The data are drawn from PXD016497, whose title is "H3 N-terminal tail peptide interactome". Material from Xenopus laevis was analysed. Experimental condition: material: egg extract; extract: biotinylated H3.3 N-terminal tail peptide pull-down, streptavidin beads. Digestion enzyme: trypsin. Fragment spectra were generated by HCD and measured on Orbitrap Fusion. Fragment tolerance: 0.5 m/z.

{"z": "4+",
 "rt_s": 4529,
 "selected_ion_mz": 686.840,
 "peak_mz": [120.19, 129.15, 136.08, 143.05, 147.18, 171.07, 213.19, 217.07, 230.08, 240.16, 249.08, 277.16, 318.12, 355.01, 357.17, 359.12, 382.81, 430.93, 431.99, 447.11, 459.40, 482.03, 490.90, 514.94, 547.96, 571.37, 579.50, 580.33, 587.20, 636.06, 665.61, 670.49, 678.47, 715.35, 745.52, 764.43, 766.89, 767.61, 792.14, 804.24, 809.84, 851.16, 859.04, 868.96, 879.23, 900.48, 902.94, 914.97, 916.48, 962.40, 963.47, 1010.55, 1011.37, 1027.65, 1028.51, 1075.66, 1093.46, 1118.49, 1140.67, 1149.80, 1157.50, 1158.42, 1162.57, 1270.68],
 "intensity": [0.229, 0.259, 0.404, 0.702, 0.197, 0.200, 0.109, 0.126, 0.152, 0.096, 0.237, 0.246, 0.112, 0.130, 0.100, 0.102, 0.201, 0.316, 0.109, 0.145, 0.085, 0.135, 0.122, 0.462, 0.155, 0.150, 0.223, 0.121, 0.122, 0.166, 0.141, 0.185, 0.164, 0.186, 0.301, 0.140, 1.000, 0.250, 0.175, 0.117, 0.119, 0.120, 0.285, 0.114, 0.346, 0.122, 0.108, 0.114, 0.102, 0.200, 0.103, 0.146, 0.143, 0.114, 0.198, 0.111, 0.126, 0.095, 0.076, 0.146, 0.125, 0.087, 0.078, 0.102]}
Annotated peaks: 147.18 = y1, 764.43 = y7, 382.81 = y7²⁺, 879.23 = y8, 1010.55 = y9, 1157.50 = y10, 1270.68 = y11, 1027.65 = y18²⁺, 766.89 = y20³⁺, 809.84 = y21³⁺, 171.07 = b2, 318.12 = b3, 217.07 = y2-NH3, 143.05 = a2, 1118.49 = a10, 447.11 = y4 or b4, 859.04 = b15-H2O²⁺ or y22³⁺, 1149.80 = y20²⁺ or b20²⁺, 120.19 = imm. F, 1158.42 = y10 13C
First choice: GIFEPFGRIESIQLM(ox)MDSETGRSK, probability 80%; or GIFEPFGRIESIQLMM(ox)DSETGRSK, probability 20%
Positional isomers that this scan does not fully resolve.
Precursor neutral mass: 2743.331 Da